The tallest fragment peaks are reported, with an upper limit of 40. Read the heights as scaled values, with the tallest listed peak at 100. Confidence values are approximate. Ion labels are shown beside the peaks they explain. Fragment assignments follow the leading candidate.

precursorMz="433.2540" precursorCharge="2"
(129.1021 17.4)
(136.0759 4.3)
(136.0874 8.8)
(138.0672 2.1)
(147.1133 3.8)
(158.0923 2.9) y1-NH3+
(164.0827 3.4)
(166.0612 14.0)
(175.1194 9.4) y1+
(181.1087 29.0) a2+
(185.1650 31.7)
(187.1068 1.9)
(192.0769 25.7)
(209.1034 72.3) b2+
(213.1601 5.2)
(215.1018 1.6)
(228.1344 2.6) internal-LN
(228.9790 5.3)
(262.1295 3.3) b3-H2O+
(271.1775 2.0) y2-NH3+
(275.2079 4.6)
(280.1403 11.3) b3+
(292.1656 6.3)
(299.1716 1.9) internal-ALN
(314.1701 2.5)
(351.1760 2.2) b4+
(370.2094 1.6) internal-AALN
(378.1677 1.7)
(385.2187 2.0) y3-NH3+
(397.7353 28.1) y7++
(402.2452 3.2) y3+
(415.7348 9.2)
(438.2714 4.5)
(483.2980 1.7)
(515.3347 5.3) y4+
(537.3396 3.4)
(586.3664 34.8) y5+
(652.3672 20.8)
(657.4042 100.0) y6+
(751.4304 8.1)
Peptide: AHAALNLR
Conf.: near certain, 99%
Calculated mass: 864.4930 Da
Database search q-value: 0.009
Order not fixed by the main ion series: N6-L7

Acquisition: Experimental condition: organism: Metallosphaera javensis and Candidatus Micrarchaeota ARM-1; material: whole cells; treatment: co-culture with symbiont ARM-1. For digestion, trypsin was used. How were the spectra acquired? On Orbitrap Exploris 480, using HCD.